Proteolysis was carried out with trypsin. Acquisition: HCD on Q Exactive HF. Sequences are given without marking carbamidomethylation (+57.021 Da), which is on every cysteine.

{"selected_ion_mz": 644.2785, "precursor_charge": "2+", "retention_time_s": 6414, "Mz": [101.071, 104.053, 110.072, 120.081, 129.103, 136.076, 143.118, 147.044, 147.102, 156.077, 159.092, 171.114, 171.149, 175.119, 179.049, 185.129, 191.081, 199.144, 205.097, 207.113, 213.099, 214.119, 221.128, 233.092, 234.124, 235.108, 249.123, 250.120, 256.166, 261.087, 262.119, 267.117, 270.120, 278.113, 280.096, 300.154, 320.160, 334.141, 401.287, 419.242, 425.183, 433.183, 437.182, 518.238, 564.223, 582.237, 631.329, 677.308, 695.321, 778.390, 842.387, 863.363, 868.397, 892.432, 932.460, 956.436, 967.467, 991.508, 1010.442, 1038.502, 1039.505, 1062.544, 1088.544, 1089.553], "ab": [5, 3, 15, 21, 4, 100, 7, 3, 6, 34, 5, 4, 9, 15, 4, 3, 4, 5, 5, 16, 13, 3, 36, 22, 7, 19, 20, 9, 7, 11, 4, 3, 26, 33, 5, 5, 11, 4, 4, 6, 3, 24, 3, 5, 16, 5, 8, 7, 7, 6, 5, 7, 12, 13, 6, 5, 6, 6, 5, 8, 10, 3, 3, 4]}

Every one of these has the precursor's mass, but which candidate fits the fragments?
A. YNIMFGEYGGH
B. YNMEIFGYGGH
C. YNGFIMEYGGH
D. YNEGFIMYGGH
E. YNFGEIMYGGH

E. Matches among the b and y ions: 6 for A, 6 for B, 6 for C, 8 for D and 10 for E.

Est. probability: 0.99
Interpreted peaks:
immonium Y	136.08
y1+	156.08
b2+	278.11
y3+	270.12
y4+	433.18
immonium F	120.08
y5+	564.22
immonium H	110.07
y2+	213.10
b2-NH3+	261.09
a2+	250.12
internal NF-CO	234.12
y6+	677.31
y8+	863.36
internal GEI	300.15
y9+	1010.44
internal FG	205.10
internal FGE	334.14
internal NF	262.12
b3+	425.18
immonium M	104.05